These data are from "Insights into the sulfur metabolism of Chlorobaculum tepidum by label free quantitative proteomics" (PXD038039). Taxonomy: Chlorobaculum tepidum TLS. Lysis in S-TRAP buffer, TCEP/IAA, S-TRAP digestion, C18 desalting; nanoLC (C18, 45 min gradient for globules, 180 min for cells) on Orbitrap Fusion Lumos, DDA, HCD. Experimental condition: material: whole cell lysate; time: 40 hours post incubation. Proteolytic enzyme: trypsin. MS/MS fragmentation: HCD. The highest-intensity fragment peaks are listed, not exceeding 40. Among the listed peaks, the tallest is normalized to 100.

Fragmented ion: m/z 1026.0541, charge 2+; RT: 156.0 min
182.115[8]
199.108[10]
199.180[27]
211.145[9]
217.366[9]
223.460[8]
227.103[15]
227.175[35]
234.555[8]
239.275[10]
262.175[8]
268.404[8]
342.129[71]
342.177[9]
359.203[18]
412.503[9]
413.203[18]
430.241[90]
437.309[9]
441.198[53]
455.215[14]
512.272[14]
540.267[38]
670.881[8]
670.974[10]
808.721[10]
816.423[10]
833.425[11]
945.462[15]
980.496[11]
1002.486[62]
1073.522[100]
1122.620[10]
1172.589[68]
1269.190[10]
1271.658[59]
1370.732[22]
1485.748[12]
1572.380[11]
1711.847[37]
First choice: LLLPEDVVVAGEISADAPSR [99%]
Molecular formula: C90H151N23O31 | Theoretical neutral mass: 2050.0946 Da | Precursor mass error: -0.5 ppm | Matched intensity: 81% | Backbone bonds with an ion: 13 of 19 | From protein: Phosphoglycerate kinase (pgk, Q8KAE1) | Observed mass: 2050.094 Da | Residues whose order the peaks leave open: I13-D16, P18-R20
Labelled peaks: y11 1073.52, y4 430.24, PED internal 342.13, y12 1172.59, y10 1002.49, y13 1271.66, PEDV internal 441.20, PEDVV internal 540.27, y17 1711.85, b2 227.18, a2 199.18, y14 1370.73, y3 359.20, PE internal 227.10, y9 945.46, LPED internal 455.22, y15 1485.75, PE-CO internal 199.11, y8 816.42, y3-NH3 342.18, LP internal 211.15, b4 437.31